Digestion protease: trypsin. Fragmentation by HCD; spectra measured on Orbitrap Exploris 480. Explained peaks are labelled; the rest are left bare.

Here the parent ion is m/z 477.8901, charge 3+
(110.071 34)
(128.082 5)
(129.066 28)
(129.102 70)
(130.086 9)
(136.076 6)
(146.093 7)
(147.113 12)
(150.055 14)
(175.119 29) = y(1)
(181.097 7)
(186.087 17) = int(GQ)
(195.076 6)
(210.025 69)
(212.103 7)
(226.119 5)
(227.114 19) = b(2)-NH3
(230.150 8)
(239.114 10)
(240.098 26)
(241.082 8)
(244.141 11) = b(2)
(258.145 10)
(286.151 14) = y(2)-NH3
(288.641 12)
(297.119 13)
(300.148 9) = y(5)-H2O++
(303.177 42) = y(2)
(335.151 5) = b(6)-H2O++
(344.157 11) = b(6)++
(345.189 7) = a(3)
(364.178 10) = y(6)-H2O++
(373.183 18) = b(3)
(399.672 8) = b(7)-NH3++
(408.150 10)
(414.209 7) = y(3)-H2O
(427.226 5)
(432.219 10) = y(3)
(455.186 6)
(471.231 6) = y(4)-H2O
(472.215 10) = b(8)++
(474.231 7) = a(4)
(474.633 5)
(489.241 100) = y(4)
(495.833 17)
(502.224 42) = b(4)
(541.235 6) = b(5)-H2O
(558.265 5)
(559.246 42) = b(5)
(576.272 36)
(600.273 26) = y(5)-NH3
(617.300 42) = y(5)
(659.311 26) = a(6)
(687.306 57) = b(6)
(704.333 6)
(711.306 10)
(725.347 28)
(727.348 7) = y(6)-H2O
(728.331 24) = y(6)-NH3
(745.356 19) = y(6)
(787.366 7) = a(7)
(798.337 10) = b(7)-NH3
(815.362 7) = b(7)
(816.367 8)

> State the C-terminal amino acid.
R, arginine.

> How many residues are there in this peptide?
A total of 12 residues.

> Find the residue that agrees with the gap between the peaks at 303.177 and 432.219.
Gap: 129.042 | Match: glutamate (E) | Residue mass: 129.043

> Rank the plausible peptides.
#1 SREEGQQQGEQR (confidence 99%)

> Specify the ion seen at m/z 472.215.
m/z 472.215 corresponds to b(8)++, i.e. the first 8 residues (SREEGQQQ), charge 2+.

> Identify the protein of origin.
Beta-conglycinin alpha subunit 1 (CG-3, P0DO16, Glycine max), residues 359 to 370 (other genes whose proteins hold it: 5).